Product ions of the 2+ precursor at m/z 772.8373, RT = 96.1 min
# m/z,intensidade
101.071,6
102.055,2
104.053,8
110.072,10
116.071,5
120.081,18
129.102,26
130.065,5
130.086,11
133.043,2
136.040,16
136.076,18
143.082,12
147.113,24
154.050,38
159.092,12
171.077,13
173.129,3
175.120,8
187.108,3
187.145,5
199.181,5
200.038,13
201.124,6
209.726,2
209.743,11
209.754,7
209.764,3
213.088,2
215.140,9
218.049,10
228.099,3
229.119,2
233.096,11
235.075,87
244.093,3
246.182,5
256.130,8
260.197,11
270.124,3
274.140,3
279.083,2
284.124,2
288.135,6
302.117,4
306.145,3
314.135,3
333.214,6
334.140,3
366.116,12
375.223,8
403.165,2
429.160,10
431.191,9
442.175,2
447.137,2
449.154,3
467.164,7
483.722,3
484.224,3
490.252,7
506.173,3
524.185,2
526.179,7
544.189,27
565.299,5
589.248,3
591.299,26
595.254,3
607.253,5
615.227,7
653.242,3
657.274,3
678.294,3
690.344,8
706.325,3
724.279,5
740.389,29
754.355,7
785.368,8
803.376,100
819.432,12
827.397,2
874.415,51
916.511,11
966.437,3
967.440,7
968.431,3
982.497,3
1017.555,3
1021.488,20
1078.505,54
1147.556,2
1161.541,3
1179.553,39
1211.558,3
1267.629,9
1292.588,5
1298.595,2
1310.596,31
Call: SM(ox)MTGFAPDTDDLK, probability 99%
Formula: C64H101N15O25S2; Theoretical neutral mass: 1543.6534 Da; Precursor mass error: +4.3 ppm; Explained intensity: 65%; Bond coverage: 12 of 13; Source protein: Complement C3 (C3, P01024); Organism: Homo sapiens; Precursor neutral mass: 1543.660 Da
Explained peaks:
imm. M: 104.05
imm. F: 120.08
y1-H2O: 129.10
y1-NH3: 130.09
y1: 147.11
b2-CH4SO: 171.08
int DL-CO: 201.12
int PD: 213.09
int DL: 229.12
int MT: 233.10
b2: 235.08
y2: 260.20
int M(ox)M: 279.08
int APD: 284.12
int TGF-H2O: 288.14
b3-CH4SO: 302.12
int TGF: 306.15
int PDT: 314.14
b3: 366.12
y3: 375.22
b4-CH4SO: 403.17
int PDTD: 429.16
int FAPD: 431.19
int DTDD: 447.14
b4-H2O: 449.15
b4: 467.16
y4: 490.25
b5-H2O: 506.17
b5: 524.19
int PDTDD: 544.19
y5: 591.30
b6-CH4SO: 607.25
b6-H2O: 653.24
int PDTDDL: 657.27
b7-CH4SO: 678.29
y6: 706.33
b7-H2O: 724.28
y7-H2O: 785.37
y7: 803.38
y8: 874.42
y9: 1021.49
y10: 1078.51
y11-H2O: 1161.54
y11: 1179.55
y12-H2O: 1292.59
y12: 1310.60

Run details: Organism: Homo sapiens. Sample details: material: stimulated saliva; extract: LysC and trypsin digest; method: nano-LC C18 reversed phase, Q Exactive HF, top12 DDA HCD. Fragmentation | HCD.